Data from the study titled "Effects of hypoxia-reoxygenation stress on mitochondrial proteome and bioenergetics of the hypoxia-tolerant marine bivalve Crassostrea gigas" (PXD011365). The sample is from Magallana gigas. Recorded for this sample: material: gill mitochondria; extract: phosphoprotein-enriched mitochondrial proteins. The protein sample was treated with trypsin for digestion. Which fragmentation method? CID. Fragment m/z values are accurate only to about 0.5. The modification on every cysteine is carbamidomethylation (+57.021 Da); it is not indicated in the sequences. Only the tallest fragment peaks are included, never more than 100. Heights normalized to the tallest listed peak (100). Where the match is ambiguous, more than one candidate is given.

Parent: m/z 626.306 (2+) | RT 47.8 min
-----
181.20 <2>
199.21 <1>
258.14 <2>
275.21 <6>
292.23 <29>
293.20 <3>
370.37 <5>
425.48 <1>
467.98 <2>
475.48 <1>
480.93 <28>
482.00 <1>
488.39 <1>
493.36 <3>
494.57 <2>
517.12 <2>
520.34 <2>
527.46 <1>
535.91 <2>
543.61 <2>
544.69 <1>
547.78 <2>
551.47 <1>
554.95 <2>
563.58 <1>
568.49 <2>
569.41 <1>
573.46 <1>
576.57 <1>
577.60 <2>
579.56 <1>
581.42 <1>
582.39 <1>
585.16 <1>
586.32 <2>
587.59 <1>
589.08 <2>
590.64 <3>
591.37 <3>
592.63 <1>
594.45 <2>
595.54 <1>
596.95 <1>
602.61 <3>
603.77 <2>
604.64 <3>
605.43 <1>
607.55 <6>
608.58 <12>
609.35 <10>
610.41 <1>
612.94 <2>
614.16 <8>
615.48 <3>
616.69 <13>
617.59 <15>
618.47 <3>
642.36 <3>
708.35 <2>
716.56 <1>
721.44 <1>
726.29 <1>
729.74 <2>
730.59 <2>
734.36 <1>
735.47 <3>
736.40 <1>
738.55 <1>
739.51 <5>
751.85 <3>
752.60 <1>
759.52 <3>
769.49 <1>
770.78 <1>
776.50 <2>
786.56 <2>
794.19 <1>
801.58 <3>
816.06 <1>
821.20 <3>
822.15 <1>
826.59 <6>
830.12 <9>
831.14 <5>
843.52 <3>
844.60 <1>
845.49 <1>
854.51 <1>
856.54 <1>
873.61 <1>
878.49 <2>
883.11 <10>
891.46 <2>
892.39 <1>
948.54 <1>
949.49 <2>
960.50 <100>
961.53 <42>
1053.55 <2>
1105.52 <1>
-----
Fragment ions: 275.21 b2-NH3, 292.23 b2, 480.93 y8++, 493.36 y4, 617.59 prec-H2O++, 735.47 y6, 736.40 y6 isotope, 759.52 b6, 843.52 b7-NH3, 844.60 b7-NH3 isotope, 960.50 y8, 961.53 y8 isotope
Ranking:
#1 YQPQLETMNK (0.85)
Mods: none | Share of listed intensity explained: 52% | Backbone bonds with an ion: 3 of 9 | Precursor neutral mass: 1250.597 Da